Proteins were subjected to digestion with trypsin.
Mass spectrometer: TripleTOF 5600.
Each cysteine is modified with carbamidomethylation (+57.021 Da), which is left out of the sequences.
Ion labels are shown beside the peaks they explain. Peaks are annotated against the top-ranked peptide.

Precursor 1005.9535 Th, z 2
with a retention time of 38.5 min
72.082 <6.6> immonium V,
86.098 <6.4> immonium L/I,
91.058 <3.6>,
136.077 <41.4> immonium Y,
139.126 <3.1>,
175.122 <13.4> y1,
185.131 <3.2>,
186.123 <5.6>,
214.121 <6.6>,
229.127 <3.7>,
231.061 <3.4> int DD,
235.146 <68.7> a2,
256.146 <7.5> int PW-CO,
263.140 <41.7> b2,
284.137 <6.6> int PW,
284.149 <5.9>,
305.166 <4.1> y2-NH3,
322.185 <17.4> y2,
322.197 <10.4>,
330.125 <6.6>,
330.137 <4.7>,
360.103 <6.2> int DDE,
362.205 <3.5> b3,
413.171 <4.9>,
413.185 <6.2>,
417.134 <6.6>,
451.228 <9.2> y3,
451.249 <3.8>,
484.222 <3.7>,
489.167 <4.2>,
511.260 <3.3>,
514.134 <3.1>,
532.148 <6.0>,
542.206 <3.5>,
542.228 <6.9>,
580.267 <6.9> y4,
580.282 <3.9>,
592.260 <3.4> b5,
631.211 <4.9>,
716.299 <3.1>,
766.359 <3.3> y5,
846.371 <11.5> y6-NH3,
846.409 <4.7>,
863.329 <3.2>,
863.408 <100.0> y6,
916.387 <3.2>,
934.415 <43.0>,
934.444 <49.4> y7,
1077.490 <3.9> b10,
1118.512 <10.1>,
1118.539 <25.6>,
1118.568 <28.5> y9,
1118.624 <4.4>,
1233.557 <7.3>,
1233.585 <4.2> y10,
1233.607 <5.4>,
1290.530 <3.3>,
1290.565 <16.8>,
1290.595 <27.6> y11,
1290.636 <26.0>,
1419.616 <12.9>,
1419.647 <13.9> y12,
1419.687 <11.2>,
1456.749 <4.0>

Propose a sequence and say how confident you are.
- YVVDDEGDLAAPWEEFR - 99%

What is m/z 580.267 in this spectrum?
At m/z 580.267: y4, corresponding to the last 4 residues (EEFR), charge 1+.

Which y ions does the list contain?
y1, y2, y3, y4, y5, y6, y7, y9, y10, y11 and y12.